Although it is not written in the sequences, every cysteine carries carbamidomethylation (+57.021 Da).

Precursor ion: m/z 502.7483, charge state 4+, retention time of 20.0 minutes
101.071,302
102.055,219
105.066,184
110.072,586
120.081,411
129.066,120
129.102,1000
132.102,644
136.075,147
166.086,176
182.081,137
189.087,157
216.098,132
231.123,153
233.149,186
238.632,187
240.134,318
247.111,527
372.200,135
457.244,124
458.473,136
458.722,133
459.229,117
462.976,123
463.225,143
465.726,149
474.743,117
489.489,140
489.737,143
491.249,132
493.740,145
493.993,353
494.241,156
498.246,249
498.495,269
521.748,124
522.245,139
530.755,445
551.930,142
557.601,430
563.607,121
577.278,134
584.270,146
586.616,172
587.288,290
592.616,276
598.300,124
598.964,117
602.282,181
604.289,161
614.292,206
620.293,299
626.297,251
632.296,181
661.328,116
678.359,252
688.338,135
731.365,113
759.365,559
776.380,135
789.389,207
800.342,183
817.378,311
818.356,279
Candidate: SQRSQTEKDFSEKHSTL 99%
Elemental formula: C83H134N26O32
Precursor error: -0.8 ppm
Intensity explained: 43%
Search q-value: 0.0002
Source protein: Iron-sulfur cluster co-chaperone protein HscB (HSCB, Q8IWL3)
Protein positions: 107-123
Species: Homo sapiens
Neutral mass: 2006.964 Da
Order not shown by the fragments: S1-Q2, K8-D9, S11-K13
What each peak is: 101.071 = Q immonium; 102.055 = E immonium; 110.072 = H immonium; 120.081 = F immonium; 132.102 = y1; 216.098 = b2; 233.149 = y2; 372.200 = b3; 457.244 = y4; 459.229 = b4; 474.743 = y8++; 498.246 = precursor-H2O++++; 498.495 = precursor-NH3++++; 521.748 = b9-H2O++; 522.245 = b9-NH3++; 530.755 = b9++; 563.607 = b14+++; 587.288 = b5; 592.616 = b15+++; 598.300 = y15+++; 604.289 = b10++; 626.297 = b16+++; 688.338 = b6; 776.380 = b13++; 789.389 = a7; 817.378 = b7

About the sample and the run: Biological source: Homo sapiens. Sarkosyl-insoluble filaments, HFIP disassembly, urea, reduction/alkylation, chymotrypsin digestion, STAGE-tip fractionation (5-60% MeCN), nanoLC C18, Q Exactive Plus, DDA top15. The sample: material: prefrontal cortex, sarkosyl-insoluble filament extract; clinical group: FTLD-TDP type C; extract: sarkosyl-insoluble, chymotrypsin digest; fraction: 1. The digesting enzyme was chymotrypsin. Recorded with HCD fragmentation (instrument: Q Exactive Plus).